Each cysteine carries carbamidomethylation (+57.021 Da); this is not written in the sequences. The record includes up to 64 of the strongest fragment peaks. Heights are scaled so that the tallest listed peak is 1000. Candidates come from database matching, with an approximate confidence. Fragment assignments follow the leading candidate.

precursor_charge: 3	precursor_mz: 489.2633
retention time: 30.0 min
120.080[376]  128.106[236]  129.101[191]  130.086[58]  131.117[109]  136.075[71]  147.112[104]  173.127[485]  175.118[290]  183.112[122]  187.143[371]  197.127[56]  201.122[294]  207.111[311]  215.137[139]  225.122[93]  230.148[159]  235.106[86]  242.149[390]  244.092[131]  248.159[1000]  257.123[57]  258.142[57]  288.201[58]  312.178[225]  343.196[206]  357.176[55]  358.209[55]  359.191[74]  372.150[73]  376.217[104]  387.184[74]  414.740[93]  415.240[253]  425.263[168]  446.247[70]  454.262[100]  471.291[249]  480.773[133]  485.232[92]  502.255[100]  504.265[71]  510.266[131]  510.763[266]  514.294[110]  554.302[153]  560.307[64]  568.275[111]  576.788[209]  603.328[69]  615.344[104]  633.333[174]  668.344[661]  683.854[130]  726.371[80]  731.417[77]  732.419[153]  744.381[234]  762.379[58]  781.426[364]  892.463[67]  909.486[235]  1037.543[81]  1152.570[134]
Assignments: 175.118 [y1] | 312.178 [y2] | 425.263 [y3] | 554.302 [y4] | 668.344 [y5] | 781.426 [y6] | 909.486 [y7] | 1037.543 [y8] | 1152.570 [y9] | 576.788 [y9++] | 633.333 [y10++] | 683.854 [y11++] | 201.122 [b2] | 892.463 [y7-NH3] | 510.266 [y8-H2O++] | 510.763 [y8-NH3++] | 568.275 [y9-NH3++] | 183.112 [b2-H2O] | 173.127 [a2] | 357.176 [internal LDQ] | 372.150 [internal DQQ] | 485.232 [internal LDQQ]
Assignment: VTLDQQINEIHR
Certainty: 99%
PTMs: none; Calculated monoisotopic mass: 1464.7685 Da; Error: -0.3 ppm; Species: Caenorhabditis elegans; Observed mass: 1464.768 Da

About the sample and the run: Material from Caenorhabditis elegans was analysed. Protein digestion was performed with trypsin. Instrument and fragmentation method: Orbitrap Exploris 480, HCD.